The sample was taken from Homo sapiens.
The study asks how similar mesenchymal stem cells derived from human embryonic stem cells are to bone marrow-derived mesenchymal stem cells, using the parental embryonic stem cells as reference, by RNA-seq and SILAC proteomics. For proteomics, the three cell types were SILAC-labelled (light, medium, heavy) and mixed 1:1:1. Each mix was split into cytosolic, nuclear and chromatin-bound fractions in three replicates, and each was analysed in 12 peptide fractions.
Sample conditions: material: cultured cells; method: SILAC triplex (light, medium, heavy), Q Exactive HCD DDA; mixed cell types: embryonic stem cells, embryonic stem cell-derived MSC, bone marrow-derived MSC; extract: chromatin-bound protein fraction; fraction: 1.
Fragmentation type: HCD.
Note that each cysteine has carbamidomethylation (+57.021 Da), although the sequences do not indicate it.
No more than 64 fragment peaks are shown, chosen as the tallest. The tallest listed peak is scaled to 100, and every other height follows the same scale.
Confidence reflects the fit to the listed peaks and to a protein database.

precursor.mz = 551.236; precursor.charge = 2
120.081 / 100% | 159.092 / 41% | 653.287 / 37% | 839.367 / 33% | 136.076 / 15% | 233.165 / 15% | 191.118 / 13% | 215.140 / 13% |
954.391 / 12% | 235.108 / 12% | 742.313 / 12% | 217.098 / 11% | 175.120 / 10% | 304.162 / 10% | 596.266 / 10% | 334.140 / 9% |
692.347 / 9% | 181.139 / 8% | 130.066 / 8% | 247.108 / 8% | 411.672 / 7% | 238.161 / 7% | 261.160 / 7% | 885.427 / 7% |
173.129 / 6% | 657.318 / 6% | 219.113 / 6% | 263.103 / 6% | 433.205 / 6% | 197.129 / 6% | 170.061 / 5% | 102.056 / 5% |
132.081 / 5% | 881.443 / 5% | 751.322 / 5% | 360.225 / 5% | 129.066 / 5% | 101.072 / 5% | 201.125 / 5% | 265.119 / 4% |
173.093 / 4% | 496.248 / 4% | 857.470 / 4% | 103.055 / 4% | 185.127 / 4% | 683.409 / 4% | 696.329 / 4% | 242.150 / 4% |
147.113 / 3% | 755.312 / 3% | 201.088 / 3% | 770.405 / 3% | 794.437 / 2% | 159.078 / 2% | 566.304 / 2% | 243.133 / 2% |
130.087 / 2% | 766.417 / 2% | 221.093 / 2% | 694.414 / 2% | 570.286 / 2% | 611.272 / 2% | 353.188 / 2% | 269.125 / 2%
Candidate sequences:
1. FDWGYEER (0.99)
Elemental formula: C51H64N12O16; Calculated monoisotopic mass: 1100.4563 Da; Bond coverage: 7 of 7; Order not shown by the fragments: none
Fragment matches:
175.120 → y1+ +R
304.162 → y2+ +E
433.205 → y3+ +E
596.266 → y4+ +Y
653.287 → y5+ +G
839.367 → y6+ +W
954.391 → y7+ +D
263.103 → b2+ +FD
411.672 → y6-NH3++
235.108 → a2+
221.093 → internal GY
102.056 → imm. E
120.081 → imm. F
136.076 → imm. Y
159.092 → imm. W